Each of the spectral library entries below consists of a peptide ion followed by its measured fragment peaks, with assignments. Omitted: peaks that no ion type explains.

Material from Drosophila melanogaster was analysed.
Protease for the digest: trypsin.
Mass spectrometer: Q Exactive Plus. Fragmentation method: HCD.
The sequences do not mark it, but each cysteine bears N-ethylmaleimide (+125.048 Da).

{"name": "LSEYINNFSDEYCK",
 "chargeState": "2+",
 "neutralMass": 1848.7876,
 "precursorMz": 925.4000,
 "mz_values": [129.102,130.087,136.076,147.113,173.129,183.113,199.072,201.124,217.082,228.134,229.094,249.160,265.118,275.103,277.155,293.113,312.156,330.166,362.135,375.170,380.145,465.235,475.220,493.230,538.233,578.319,588.304,606.314,667.275,782.301,869.335,1016.402,1130.446,1227.465,1244.490,1340.553,1357.573,1503.612,1520.635,1649.674,1736.722],
 "intensity_values": [18,8,23,18,15,24,8,23,12,6,4,13,11,4,6,15,51,31,5,28,28,22,12,36,18,9,4,6,20,11,39,29,30,13,100,7,43,4,28,7,5],
 "ion": ["y1-H2O","y1-NH3","Y immonium","y1","a2","b2-H2O","int. SE-H2O","b2","int. SE","int. IN","int. NN","int. YI-CO","int. EY-CO","int. EY-H2O","int. YI","int. EY","b3-H2O","b3","int. SEY-H2O","y2","int. SEY","a4","b4-H2O","b4","y3","a5","b5-H2O","b5","y4","y5","y6","y7","y8","y9-NH3","y9","y10-NH3","y10","y11-NH3","y11","y12","y13"]}
ID confidence: 0.99

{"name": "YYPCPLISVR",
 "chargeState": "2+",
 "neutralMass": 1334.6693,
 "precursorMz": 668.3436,
 "mz_values": [136.076,175.119,299.139,327.134,342.724,456.751,474.304,505.279,586.811,587.386,649.337,684.441,912.498,1009.550],
 "intensity_values": [87,23,76,8,11,8,8,64,5,5,4,83,15,100],
 "ion": ["Y immonium","y1","a2","b2","y6²⁺","y7²⁺","y4","y8²⁺","y9²⁺","y5","int. PCPLI","y6","y7","y8"]}
ID confidence: 0.99